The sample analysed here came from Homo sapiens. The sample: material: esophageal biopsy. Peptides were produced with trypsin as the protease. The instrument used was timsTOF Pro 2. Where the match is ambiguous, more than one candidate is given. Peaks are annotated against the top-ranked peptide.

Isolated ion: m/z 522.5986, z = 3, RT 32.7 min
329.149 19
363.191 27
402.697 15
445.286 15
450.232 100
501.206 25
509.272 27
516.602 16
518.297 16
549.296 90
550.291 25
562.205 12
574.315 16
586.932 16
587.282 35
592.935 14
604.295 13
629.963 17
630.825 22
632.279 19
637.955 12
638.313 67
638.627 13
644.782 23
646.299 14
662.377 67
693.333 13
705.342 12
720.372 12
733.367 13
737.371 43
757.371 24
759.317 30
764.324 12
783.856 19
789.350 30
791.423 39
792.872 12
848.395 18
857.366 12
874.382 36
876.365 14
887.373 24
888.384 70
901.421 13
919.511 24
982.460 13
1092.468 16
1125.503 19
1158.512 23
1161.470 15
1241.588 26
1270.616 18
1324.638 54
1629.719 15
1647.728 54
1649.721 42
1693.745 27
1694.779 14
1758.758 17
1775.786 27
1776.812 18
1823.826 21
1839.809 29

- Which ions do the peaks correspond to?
  y4 at 450.232, b4-17 at 501.206, p-18(3+) at 516.602, y5 at 549.296, y6 at 662.377, y7 at 791.423, b7-17 at 887.373, y8 at 919.511, y11 at 1324.638

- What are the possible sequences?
  QLEM(+15.99)EKEIVSSTR, secure, 99%
Looks chimeric with: LAEQAERYDEM(+15.99)VESM(+15.99)KK/4 at m/z 522.99, with y4 at 509.272, y5 at 638.313, y13 at 1647.728, y14 at 1775.786